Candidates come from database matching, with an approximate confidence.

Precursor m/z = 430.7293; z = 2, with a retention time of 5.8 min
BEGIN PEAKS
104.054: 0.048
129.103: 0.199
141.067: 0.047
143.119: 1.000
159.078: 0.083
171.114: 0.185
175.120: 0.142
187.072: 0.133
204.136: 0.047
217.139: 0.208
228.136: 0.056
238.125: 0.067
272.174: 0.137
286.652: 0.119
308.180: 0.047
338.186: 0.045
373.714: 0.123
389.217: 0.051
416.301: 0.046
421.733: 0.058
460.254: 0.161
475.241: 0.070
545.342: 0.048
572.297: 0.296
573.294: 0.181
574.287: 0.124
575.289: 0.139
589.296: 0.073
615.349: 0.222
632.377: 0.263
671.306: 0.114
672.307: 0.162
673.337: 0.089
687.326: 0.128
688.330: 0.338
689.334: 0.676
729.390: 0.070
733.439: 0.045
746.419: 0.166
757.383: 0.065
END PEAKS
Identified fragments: 389.217 y4, 460.254 y5, 589.296 y6, 171.114 b2, 129.103 y1-H2O, 143.119 a2
Candidates:
- GITEAGGQK (prob. 0.98)
Mods: none; Matched intensity: 27%; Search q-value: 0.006; Protein: UDP-N-acetylmuramoylalanine--D-glutamate ligase (murD, A0A8S0X6Y9); Neutral mass: 859.444 Da; Residues whose order the peaks leave open: G1-I2, G6-K9

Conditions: The sample analysed here came from Acididesulfobacillus acetoxydans. Acididesulfobacillus acetoxydans, an acidophilic sulfate reducer, was grown with nitrate or sulfate as electron acceptor to find enzymes of dissimilatory nitrate reduction to ammonium. Comparative proteomics of four biological replicates per condition was performed. Recorded for this sample: strain: DSM 29876; material: cells; medium: anoxic basal medium with glycerol and yeast extract; time: mid-exponential phase; treatment: sulfate as electron acceptor (20 mM sulfate). Proteins were subjected to digestion with trypsin. Instrument: Orbitrap Exploris 480 (fragmentation by HCD).